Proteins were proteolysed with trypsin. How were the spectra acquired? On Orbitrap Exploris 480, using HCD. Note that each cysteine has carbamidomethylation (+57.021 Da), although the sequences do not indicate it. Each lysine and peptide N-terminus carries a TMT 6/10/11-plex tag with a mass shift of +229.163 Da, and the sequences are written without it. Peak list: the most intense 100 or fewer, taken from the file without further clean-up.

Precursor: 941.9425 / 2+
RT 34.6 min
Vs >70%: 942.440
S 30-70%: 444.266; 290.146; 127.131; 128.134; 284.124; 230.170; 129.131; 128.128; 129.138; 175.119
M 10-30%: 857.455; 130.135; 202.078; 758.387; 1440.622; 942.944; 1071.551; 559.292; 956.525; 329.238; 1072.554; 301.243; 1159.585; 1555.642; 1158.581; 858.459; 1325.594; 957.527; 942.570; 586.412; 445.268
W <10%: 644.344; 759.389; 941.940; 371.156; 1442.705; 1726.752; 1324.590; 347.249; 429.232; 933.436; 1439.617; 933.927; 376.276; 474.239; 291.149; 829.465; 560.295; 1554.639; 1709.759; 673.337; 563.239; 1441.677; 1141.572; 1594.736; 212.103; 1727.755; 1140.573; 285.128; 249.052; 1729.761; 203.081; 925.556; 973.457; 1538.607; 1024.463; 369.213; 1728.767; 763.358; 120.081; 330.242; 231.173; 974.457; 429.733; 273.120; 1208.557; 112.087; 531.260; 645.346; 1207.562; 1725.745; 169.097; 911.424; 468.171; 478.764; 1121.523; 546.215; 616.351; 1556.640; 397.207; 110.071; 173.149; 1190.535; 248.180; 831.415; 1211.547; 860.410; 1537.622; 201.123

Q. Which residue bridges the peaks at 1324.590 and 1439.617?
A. The spacing of 115.027 matches aspartate (D), whose residue mass is 115.027.

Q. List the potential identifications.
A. VN(+0.98)DNWNFSIGTDDR
Assignment confidence: confident

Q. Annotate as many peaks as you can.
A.
- 175.119: y1
- 290.146: y2
- 563.239: y5
- 763.358: y7
- 1024.463: y9
- 1324.590: y11
- 1439.617: y12
- 1554.639: y13
- 329.238: b1
- 444.266: b2
- 559.292: b3
- 673.337: b4
- 973.457: b6
- 1207.562: b8
- 273.120: y2-NH3
- 546.215: y5-NH3
- 1537.622: y13-NH3
- 1190.535: b8-NH3
- 301.243: a1
- 933.436: precursor-NH3++
- 941.940: precursor++
- 112.087: imm R-NH3
- 120.081: imm F
- 230.170: whole tag
- 127.131: reporter ion
- 128.128: reporter ion
- 128.134: reporter ion
- 129.131: reporter ion
- 129.138: reporter ion
- 130.135: reporter ion
- 231.173: whole tag isotope
- 291.149: y2 isotope
- 330.242: b1 isotope
- 445.268: b2 isotope
- 560.295: b3 isotope
- 974.457: b6 isotope
- 1208.557: b8 isotope

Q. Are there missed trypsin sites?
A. No.

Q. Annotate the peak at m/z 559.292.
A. The peak at m/z 559.292 is assigned to b3, which represents the first 3 residues (VND), charge 1+.

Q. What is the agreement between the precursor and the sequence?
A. The theoretical value, m/z 941.9421, yields a relative error of +0.4 ppm.

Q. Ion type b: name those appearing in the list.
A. b1, b2, b3, b4, b6 and b8.